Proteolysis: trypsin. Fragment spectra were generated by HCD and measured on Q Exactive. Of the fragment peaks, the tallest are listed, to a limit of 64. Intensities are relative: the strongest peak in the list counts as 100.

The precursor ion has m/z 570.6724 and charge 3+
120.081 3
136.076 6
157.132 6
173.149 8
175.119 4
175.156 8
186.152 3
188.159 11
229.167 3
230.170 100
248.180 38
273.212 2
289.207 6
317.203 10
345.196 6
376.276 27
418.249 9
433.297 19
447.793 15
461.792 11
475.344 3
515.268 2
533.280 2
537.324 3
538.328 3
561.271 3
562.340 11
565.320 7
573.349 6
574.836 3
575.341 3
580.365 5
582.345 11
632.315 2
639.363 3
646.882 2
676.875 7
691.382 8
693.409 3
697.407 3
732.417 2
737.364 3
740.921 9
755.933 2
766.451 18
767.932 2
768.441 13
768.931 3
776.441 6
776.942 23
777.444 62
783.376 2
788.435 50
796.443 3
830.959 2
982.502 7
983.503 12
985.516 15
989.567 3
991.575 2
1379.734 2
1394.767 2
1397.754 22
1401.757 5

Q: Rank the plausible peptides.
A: (+229.16)-STFK(+229.16)PEEGK(+229.16) (0.99)

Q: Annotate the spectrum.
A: 120.08 = imm F; 230.17 = tag ion; 289.21 = a1; 317.20 = b1; 376.28 = y1; 418.25 = b2; 433.30 = y2; 461.79 = b4++; 537.32 = a3; 562.34 = y3; 565.32 = b3; 573.35 = y6++; 574.84 = b6++; 575.34 = b6++ M+1; 639.36 = b7++; 646.88 = y7++; 691.38 = y4; 697.41 = y8++; 788.44 = y5

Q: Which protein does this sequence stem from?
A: Discoidin, CUB and LCCL domain-containing protein 2 (DCBLD2, Q96PD2), residues 637 to 645.

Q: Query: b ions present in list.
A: b1, b2, b3, b4, b6 and b7.

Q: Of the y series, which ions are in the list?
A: y1, y2, y3, y4, y5, y6, y7 and y8.

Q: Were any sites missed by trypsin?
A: None were missed.